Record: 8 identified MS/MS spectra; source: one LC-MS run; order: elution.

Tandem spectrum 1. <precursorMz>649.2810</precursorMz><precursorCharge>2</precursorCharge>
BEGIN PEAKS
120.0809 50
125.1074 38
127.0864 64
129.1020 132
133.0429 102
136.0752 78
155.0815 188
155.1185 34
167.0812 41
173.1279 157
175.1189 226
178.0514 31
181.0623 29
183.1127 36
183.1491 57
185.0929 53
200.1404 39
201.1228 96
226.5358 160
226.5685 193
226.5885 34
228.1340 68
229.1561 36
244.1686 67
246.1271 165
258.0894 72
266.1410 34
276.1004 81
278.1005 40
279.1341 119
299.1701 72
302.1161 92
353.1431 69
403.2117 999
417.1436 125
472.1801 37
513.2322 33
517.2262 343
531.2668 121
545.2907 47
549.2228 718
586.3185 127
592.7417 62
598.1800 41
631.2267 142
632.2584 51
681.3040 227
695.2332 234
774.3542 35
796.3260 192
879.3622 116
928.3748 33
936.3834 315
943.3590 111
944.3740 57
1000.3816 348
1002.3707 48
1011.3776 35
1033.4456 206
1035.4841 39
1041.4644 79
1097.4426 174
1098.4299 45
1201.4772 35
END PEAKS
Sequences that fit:
  LSPGM(ox)DYDPMR | 0.99
Fragment assignments:
BEGIN PEAKS
120.0809 50 ?
125.1074 38 ?
127.0864 64 internal PG-CO
129.1020 132 ?
133.0429 102 ?
136.0752 78 imm. Y
155.0815 188 internal PG
155.1185 34 ?
167.0812 41 internal SP-H2O
173.1279 157 a2
175.1189 226 y1
178.0514 31 ?
181.0623 29 ?
183.1127 36 b2-H2O
183.1491 57 ?
185.0929 53 internal SP
200.1404 39 ?
201.1228 96 b2
226.5358 160 ?
226.5685 193 ?
226.5885 34 ?
228.1340 68 ?
229.1561 36 ?
244.1686 67 ?
246.1271 165 ?
258.0894 72 ?
266.1410 34 ?
276.1004 81 ?
278.1005 40 ?
279.1341 119 ?
299.1701 72 ?
302.1161 92 internal PGM(ox)
353.1431 69 ?
403.2117 999 y3
417.1436 125 internal PGM(ox)D
472.1801 37 y7++
513.2322 33 ?
517.2262 343 y9-CH4SO++
531.2668 121 ?
545.2907 47 ?
549.2228 718 y9++
586.3185 127 ?
592.7417 62 y10++
598.1800 41 ?
631.2267 142 ?
632.2584 51 ?
681.3040 227 y5
695.2332 234 internal PGM(ox)DYD
774.3542 35 ?
796.3260 192 y6
879.3622 116 y7-CH4SO
928.3748 33 ?
936.3834 315 y8-CH4SO
943.3590 111 y7
944.3740 57 ?
1000.3816 348 y8
1002.3707 48 ?
1011.3776 35 ?
1033.4456 206 y9-CH4SO
1035.4841 39 ?
1041.4644 79 ?
1097.4426 174 y9
1098.4299 45 ?
1201.4772 35 ?
END PEAKS

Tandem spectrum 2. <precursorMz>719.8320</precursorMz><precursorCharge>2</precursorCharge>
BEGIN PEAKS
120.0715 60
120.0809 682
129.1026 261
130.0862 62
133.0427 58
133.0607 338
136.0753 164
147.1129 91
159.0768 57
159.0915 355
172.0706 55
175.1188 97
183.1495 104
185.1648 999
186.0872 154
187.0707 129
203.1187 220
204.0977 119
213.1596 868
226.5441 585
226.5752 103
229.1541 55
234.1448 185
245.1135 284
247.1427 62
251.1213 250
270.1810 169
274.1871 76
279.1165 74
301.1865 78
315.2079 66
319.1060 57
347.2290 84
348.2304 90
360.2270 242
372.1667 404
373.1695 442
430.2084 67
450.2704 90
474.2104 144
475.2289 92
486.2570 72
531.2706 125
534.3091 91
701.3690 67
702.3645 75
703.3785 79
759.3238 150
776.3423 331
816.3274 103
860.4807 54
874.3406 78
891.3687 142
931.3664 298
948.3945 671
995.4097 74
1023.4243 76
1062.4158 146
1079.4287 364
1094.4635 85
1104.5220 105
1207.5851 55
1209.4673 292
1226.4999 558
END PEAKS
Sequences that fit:
  LVFMGDGRNNMAN | 0.99
Fragment assignments:
BEGIN PEAKS
120.0715 60 ?
120.0809 682 imm. F
129.1026 261 ?
130.0862 62 ?
133.0427 58 ?
133.0607 338 y1
136.0753 164 ?
147.1129 91 ?
159.0768 57 ?
159.0915 355 ?
172.0706 55 ?
175.1188 97 ?
183.1495 104 ?
185.1648 999 a2
186.0872 154 y2-H2O
187.0707 129 y2-NH3
203.1187 220 ?
204.0977 119 y2
213.1596 868 b2
226.5441 585 ?
226.5752 103 ?
229.1541 55 ?
234.1448 185 ?
245.1135 284 ?
247.1427 62 internal VF
251.1213 250 internal FM-CO
270.1810 169 ?
274.1871 76 ?
279.1165 74 internal FM
301.1865 78 ?
315.2079 66 ?
319.1060 57 ?
347.2290 84 ?
348.2304 90 ?
360.2270 242 b3
372.1667 404 ?
373.1695 442 ?
430.2084 67 b8-NH3++
450.2704 90 ?
474.2104 144 ?
475.2289 92 ?
486.2570 72 ?
531.2706 125 ?
534.3091 91 ?
701.3690 67 ?
702.3645 75 ?
703.3785 79 ?
759.3238 150 y7-NH3
776.3423 331 y7
816.3274 103 ?
860.4807 54 ?
874.3406 78 y8-NH3
891.3687 142 y8
931.3664 298 y9-NH3
948.3945 671 y9
995.4097 74 ?
1023.4243 76 ?
1062.4158 146 y10-NH3
1079.4287 364 y10
1094.4635 85 ?
1104.5220 105 b10
1207.5851 55 ?
1209.4673 292 y11-NH3
1226.4999 558 y11
END PEAKS

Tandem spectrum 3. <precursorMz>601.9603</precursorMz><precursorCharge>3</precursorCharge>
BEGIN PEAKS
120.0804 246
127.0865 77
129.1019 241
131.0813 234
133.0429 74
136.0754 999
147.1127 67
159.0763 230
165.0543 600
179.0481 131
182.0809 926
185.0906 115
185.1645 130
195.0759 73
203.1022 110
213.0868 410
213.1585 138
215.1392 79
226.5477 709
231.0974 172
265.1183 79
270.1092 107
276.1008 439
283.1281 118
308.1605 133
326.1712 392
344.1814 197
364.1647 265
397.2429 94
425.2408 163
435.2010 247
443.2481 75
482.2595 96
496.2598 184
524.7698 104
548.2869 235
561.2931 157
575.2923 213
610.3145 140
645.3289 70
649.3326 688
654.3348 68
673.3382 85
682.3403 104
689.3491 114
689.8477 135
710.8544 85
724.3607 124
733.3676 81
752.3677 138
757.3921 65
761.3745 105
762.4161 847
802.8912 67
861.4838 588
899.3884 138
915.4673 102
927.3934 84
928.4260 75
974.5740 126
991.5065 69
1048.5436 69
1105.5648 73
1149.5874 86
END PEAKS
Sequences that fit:
  TGPDGIARFPHIDSGTY | 0.90
Fragment assignments:
BEGIN PEAKS
120.0804 246 imm. F
127.0865 77 ?
129.1019 241 ?
131.0813 234 a2
133.0429 74 ?
136.0754 999 imm. Y
147.1127 67 ?
159.0763 230 b2
165.0543 600 ?
179.0481 131 ?
182.0809 926 y1
185.0906 115 ?
185.1645 130 ?
195.0759 73 ?
203.1022 110 ?
213.0868 410 ?
213.1585 138 ?
215.1392 79 ?
226.5477 709 ?
231.0974 172 ?
265.1183 79 y2-H2O
270.1092 107 internal GPD
276.1008 439 ?
283.1281 118 y2
308.1605 133 ?
326.1712 392 ?
344.1814 197 ?
364.1647 265 ?
397.2429 94 ?
425.2408 163 ?
435.2010 247 ?
443.2481 75 ?
482.2595 96 ?
496.2598 184 ?
524.7698 104 ?
548.2869 235 ?
561.2931 157 ?
575.2923 213 b11++
610.3145 140 ?
645.3289 70 ?
649.3326 688 ?
654.3348 68 ?
673.3382 85 ?
682.3403 104 ?
689.3491 114 b13++
689.8477 135 b13++ 13C
710.8544 85 ?
724.3607 124 ?
733.3676 81 ?
752.3677 138 b15-H2O++
757.3921 65 ?
761.3745 105 b15++
762.4161 847 ?
802.8912 67 b16-H2O++
861.4838 588 ?
899.3884 138 ?
915.4673 102 b9
927.3934 84 ?
928.4260 75 ?
974.5740 126 ?
991.5065 69 ?
1048.5436 69 ?
1105.5648 73 ?
1149.5874 86 b11
END PEAKS

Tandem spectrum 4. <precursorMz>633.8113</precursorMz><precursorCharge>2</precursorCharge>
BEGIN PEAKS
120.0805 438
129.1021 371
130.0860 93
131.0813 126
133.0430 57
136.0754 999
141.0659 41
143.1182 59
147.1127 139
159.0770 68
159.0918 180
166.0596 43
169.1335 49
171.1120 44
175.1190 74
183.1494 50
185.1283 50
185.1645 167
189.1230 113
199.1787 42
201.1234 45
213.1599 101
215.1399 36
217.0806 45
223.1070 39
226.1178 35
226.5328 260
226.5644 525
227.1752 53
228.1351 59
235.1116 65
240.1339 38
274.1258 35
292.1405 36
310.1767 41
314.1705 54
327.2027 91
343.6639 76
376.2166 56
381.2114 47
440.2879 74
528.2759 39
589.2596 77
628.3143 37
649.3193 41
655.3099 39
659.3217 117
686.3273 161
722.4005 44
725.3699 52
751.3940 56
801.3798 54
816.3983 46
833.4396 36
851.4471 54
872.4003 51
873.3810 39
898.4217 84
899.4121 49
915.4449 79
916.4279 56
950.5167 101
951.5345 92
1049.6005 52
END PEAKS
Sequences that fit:
  VLNLC(cam)SNNYLG | 0.85
Fragment assignments:
BEGIN PEAKS
120.0805 438 ?
129.1021 371 ?
130.0860 93 ?
131.0813 126 ?
133.0430 57 imm. C(cam)
136.0754 999 imm. Y
141.0659 41 ?
143.1182 59 ?
147.1127 139 ?
159.0770 68 ?
159.0918 180 ?
166.0596 43 ?
169.1335 49 ?
171.1120 44 y2-H2O
175.1190 74 ?
183.1494 50 ?
185.1283 50 ?
185.1645 167 a2
189.1230 113 y2
199.1787 42 ?
201.1234 45 ?
213.1599 101 b2
215.1399 36 ?
217.0806 45 ?
223.1070 39 ?
226.1178 35 ?
226.5328 260 ?
226.5644 525 ?
227.1752 53 ?
228.1351 59 ?
235.1116 65 ?
240.1339 38 ?
274.1258 35 ?
292.1405 36 ?
310.1767 41 b3-NH3
314.1705 54 ?
327.2027 91 b3
343.6639 76 ?
376.2166 56 ?
381.2114 47 ?
440.2879 74 b4
528.2759 39 ?
589.2596 77 ?
628.3143 37 ?
649.3193 41 ?
655.3099 39 ?
659.3217 117 ?
686.3273 161 ?
722.4005 44 ?
725.3699 52 ?
751.3940 56 ?
801.3798 54 ?
816.3983 46 ?
833.4396 36 ?
851.4471 54 ?
872.4003 51 ?
873.3810 39 ?
898.4217 84 b8-NH3
899.4121 49 ?
915.4449 79 b8
916.4279 56 ?
950.5167 101 ?
951.5345 92 ?
1049.6005 52 ?
END PEAKS

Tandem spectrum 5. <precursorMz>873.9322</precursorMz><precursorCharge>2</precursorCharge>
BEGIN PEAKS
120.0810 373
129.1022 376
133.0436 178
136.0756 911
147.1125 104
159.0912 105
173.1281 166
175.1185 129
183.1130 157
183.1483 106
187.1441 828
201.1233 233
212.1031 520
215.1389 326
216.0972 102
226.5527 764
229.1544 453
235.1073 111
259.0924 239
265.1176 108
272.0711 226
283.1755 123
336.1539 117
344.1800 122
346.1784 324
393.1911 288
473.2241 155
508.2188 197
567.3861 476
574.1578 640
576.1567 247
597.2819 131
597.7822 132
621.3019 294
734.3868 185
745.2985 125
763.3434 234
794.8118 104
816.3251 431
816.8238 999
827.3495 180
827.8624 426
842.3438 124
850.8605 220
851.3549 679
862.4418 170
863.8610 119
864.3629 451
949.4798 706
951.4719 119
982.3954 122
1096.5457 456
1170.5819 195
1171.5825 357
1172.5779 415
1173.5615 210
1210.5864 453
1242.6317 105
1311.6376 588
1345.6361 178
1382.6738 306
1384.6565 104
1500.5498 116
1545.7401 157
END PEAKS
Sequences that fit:
  VTYATNFSQILDMSR isolated at M+1 | 0.99
Fragment assignments:
BEGIN PEAKS
120.0810 373 imm. F
129.1022 376 ?
133.0436 178 ?
136.0756 911 imm. Y
147.1125 104 ?
159.0912 105 ?
173.1281 166 a2
175.1185 129 y1
183.1130 157 b2-H2O
183.1483 106 ?
187.1441 828 ?
201.1233 233 b2
212.1031 520 ?
215.1389 326 ?
216.0972 102 ?
226.5527 764 ?
229.1544 453 ?
235.1073 111 ?
259.0924 239 ?
265.1176 108 ?
272.0711 226 ?
283.1755 123 ?
336.1539 117 internal TYA
344.1800 122 ?
346.1784 324 b3-H2O
393.1911 288 y3
473.2241 155 ?
508.2188 197 y4
567.3861 476 ?
574.1578 640 ?
576.1567 247 ?
597.2819 131 y10-NH3++
597.7822 132 y10-NH3++ 13C
621.3019 294 y5
734.3868 185 y6
745.2985 125 ?
763.3434 234 ?
794.8118 104 ?
816.3251 431 ?
816.8238 999 ?
827.3495 180 ?
827.8624 426 ?
842.3438 124 ?
850.8605 220 ?
851.3549 679 ?
862.4418 170 y7
863.8610 119 ?
864.3629 451 ?
949.4798 706 y8
951.4719 119 ?
982.3954 122 ?
1096.5457 456 y9
1170.5819 195 ?
1171.5825 357 ?
1172.5779 415 ?
1173.5615 210 ?
1210.5864 453 y10
1242.6317 105 ?
1311.6376 588 y11
1345.6361 178 ?
1382.6738 306 y12
1384.6565 104 ?
1500.5498 116 ?
1545.7401 157 y13
END PEAKS

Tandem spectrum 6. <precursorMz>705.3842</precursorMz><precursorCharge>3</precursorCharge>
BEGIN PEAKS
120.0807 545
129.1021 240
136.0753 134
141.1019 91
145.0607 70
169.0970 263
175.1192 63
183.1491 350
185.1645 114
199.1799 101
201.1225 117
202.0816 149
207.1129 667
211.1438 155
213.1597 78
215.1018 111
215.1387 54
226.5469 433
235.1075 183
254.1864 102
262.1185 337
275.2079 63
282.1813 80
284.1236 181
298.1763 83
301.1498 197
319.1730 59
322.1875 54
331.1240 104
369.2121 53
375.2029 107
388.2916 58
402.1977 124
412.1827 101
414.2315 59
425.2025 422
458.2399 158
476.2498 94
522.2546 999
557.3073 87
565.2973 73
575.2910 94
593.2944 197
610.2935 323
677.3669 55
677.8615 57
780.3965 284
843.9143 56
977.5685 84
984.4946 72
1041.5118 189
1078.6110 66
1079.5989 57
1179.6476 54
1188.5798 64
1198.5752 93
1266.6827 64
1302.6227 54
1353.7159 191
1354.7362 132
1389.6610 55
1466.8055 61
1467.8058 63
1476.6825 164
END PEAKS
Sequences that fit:
  SFSNVLLSSTTDFDIVIKK | 0.99
Fragment assignments:
BEGIN PEAKS
120.0807 545 imm. F
129.1021 240 y1-H2O
136.0753 134 ?
141.1019 91 ?
145.0607 70 ?
169.0970 263 ?
175.1192 63 ?
183.1491 350 ?
185.1645 114 ?
199.1799 101 ?
201.1225 117 ?
202.0816 149 ?
207.1129 667 a2
211.1438 155 ?
213.1597 78 ?
215.1018 111 ?
215.1387 54 ?
226.5469 433 ?
235.1075 183 b2
254.1864 102 ?
262.1185 337 ?
275.2079 63 y2
282.1813 80 ?
284.1236 181 ?
298.1763 83 ?
301.1498 197 internal SNV
319.1730 59 ?
322.1875 54 ?
331.1240 104 ?
369.2121 53 ?
375.2029 107 ?
388.2916 58 y3
402.1977 124 ?
412.1827 101 ?
414.2315 59 internal SNVL
425.2025 422 ?
458.2399 158 ?
476.2498 94 ?
522.2546 999 ?
557.3073 87 ?
565.2973 73 ?
575.2910 94 ?
593.2944 197 ?
610.2935 323 ?
677.3669 55 y12++
677.8615 57 ?
780.3965 284 ?
843.9143 56 ?
977.5685 84 y8
984.4946 72 ?
1041.5118 189 ?
1078.6110 66 y9
1079.5989 57 ?
1179.6476 54 y10
1188.5798 64 ?
1198.5752 93 ?
1266.6827 64 y11
1302.6227 54 ?
1353.7159 191 y12
1354.7362 132 ?
1389.6610 55 ?
1466.8055 61 y13
1467.8058 63 y13 13C
1476.6825 164 ?
END PEAKS

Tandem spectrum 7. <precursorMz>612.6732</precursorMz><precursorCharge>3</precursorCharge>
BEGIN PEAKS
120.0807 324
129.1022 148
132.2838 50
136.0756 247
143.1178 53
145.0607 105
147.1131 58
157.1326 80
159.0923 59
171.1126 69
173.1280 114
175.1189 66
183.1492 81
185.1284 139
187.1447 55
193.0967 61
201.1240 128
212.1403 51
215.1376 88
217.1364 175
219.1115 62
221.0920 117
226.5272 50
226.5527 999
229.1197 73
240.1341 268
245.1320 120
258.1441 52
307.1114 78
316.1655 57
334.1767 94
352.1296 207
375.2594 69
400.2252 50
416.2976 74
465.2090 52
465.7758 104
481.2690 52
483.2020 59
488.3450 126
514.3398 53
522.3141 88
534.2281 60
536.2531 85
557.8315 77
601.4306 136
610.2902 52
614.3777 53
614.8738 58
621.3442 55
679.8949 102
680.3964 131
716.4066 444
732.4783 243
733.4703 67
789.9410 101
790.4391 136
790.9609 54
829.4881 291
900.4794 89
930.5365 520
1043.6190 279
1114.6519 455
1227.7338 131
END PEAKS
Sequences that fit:
  GSLGYMIALTLGNELRK | 0.99
Fragment assignments:
BEGIN PEAKS
120.0807 324 ?
129.1022 148 y1-H2O
132.2838 50 ?
136.0756 247 imm. Y
143.1178 53 ?
145.0607 105 b2
147.1131 58 y1
157.1326 80 ?
159.0923 59 ?
171.1126 69 ?
173.1280 114 ?
175.1189 66 ?
183.1492 81 ?
185.1284 139 ?
187.1447 55 ?
193.0967 61 ?
201.1240 128 ?
212.1403 51 ?
215.1376 88 ?
217.1364 175 ?
219.1115 62 ?
221.0920 117 ?
226.5272 50 ?
226.5527 999 ?
229.1197 73 ?
240.1341 268 b3-H2O
245.1320 120 ?
258.1441 52 b3
307.1114 78 ?
316.1655 57 ?
334.1767 94 internal LGY
352.1296 207 internal GYM
375.2594 69 ?
400.2252 50 ?
416.2976 74 y3
465.2090 52 ?
465.7758 104 y8++
481.2690 52 ?
483.2020 59 ?
488.3450 126 ?
514.3398 53 ?
522.3141 88 y9++
534.2281 60 ?
536.2531 85 ?
557.8315 77 y10++
601.4306 136 ?
610.2902 52 ?
614.3777 53 y11++
614.8738 58 y11++ 13C
621.3442 55 ?
679.8949 102 y12++
680.3964 131 y12++ 13C
716.4066 444 y6
732.4783 243 ?
733.4703 67 ?
789.9410 101 y14++
790.4391 136 y14++ 13C
790.9609 54 ?
829.4881 291 y7
900.4794 89 ?
930.5365 520 y8
1043.6190 279 y9
1114.6519 455 y10
1227.7338 131 y11
END PEAKS

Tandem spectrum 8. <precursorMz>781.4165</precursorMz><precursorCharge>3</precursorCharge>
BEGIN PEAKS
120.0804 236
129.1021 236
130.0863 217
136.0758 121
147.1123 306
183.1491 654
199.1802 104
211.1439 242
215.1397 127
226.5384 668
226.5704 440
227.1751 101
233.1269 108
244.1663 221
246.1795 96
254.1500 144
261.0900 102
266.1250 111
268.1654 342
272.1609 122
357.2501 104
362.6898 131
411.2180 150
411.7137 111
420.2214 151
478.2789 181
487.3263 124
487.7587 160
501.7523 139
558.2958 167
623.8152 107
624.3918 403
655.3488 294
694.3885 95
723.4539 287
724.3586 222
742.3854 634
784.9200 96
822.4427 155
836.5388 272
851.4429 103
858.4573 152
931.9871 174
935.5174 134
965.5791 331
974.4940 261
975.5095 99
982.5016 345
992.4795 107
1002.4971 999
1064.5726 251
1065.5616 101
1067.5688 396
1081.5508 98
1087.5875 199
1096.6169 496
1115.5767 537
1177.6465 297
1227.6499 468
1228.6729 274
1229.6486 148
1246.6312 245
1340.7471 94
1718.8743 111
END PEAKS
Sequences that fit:
  LRGVNDSPYIMMELVHQLVK | 0.99
Fragment assignments:
BEGIN PEAKS
120.0804 236 ?
129.1021 236 y1-H2O
130.0863 217 y1-NH3
136.0758 121 imm. Y
147.1123 306 y1
183.1491 654 ?
199.1802 104 ?
211.1439 242 ?
215.1397 127 ?
226.5384 668 ?
226.5704 440 ?
227.1751 101 ?
233.1269 108 ?
244.1663 221 y4++
246.1795 96 y2
254.1500 144 ?
261.0900 102 internal ME
266.1250 111 internal HQ
268.1654 342 ?
272.1609 122 ?
357.2501 104 ?
362.6898 131 b7-H2O++
411.2180 150 b8-H2O++
411.7137 111 b8-NH3++
420.2214 151 b8++
478.2789 181 internal LVHQ
487.3263 124 y4
487.7587 160 ?
501.7523 139 b9++
558.2958 167 b10++
623.8152 107 b11++
624.3918 403 y5
655.3488 294 b6
694.3885 95 ?
723.4539 287 y6
724.3586 222 ?
742.3854 634 b7
784.9200 96 ?
822.4427 155 ?
836.5388 272 y7
851.4429 103 ?
858.4573 152 ?
931.9871 174 ?
935.5174 134 ?
965.5791 331 y8
974.4940 261 ?
975.5095 99 ?
982.5016 345 ?
992.4795 107 b17++
1002.4971 999 b9
1064.5726 251 ?
1065.5616 101 ?
1067.5688 396 ?
1081.5508 98 ?
1087.5875 199 a10
1096.6169 496 y9
1115.5767 537 b10
1177.6465 297 ?
1227.6499 468 y10
1228.6729 274 ?
1229.6486 148 ?
1246.6312 245 b11
1340.7471 94 y11
1718.8743 111 b15
END PEAKS

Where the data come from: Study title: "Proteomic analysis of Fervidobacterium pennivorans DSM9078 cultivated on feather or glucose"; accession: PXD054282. The material is from Fervidobacterium pennivorans DSM 9078. Sample conditions: strain: DSM 9078; genome: CP003260. The digest was prepared with trypsin. Acquired on Orbitrap Exploris 480.